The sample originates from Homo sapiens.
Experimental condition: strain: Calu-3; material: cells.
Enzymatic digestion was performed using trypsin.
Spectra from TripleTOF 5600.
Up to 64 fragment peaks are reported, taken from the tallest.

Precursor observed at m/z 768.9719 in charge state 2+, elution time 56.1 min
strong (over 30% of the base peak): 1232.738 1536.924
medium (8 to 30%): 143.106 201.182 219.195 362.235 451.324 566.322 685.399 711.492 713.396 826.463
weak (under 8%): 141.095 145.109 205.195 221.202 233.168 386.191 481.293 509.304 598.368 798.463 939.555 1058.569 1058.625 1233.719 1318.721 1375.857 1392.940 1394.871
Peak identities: y1 +K(+304.21) = 451.324 | b1 +(+304.21)-G = 362.235 | b2 +F = 509.304 | b3 +G = 566.322 | b4 +F = 713.396 | b5 +I = 826.463 | b6 +L = 939.555 | a4 = 685.399
Putative IDs: {"(+304.21)-GFGFILFK(+304.21)": "firm, 99%"}
Modifications: an iTRAQ 8-plex tag on the N-terminus and an iTRAQ 8-plex tag on K8
Molecular formula: C63[13C]14H117N15[15N]2O15
Calculated mass: 1535.9325 Da
Precursor error: -2.1 ppm
Intensity explained: 27%
Backbone bonds with an ion: 7 of 7
Stretches of unproven order: none